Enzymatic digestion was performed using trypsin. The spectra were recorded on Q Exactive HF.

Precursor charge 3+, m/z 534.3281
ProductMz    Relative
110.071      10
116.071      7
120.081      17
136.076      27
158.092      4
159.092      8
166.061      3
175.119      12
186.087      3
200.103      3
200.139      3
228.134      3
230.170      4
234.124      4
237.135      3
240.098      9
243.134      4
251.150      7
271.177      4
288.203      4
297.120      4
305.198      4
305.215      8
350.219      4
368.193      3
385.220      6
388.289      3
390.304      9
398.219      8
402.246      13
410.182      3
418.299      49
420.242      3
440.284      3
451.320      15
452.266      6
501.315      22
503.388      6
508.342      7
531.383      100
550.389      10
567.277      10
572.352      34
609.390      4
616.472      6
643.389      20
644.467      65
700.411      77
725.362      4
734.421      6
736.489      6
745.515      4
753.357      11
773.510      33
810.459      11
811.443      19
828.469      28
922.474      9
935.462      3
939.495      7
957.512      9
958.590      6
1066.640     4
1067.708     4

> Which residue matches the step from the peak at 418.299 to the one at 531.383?
The difference is 113.084, which corresponds to leucine or isoleucine (L/I), residue mass 113.084.

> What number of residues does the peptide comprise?
It has 12 residues.

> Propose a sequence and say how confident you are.
(tmtpro)-LLLEQGAAVNLR
Probability: 0.99

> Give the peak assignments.
175.119: y1 +R; 288.203: y2 +L; 402.246: y3 +N; 501.315: y4 +V; 572.352: y5 +A; 643.389: y6 +A; 700.411: y7 +G; 828.469: y8 +Q; 957.512: y9 +E; 418.299: b1 +(tmtpro)-L; 531.383: b2 +L; 644.467: b3 +L; 773.510: b4 +E; 958.590: b6 +QG; 158.092: y1-NH3; 271.177: y2-NH3; 385.220: y3-NH3; 811.443: y8-NH3; 939.495: y9-H2O; 390.304: a1; 503.388: a2; 616.472: a3; 745.515: a4; 186.087: internal QG; 200.103: internal GAA; 200.139: internal NL-CO; 228.134: internal NL; 243.134: internal LE; 305.215: whole tag

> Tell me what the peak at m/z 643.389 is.
m/z 643.389 is y6: the last 6 residues (AAVNLR), charge 1+.

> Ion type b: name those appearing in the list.
b1, b2, b3, b4 and b6.

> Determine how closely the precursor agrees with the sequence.
The theoretical m/z is 534.3284, which gives an error of -0.5 ppm.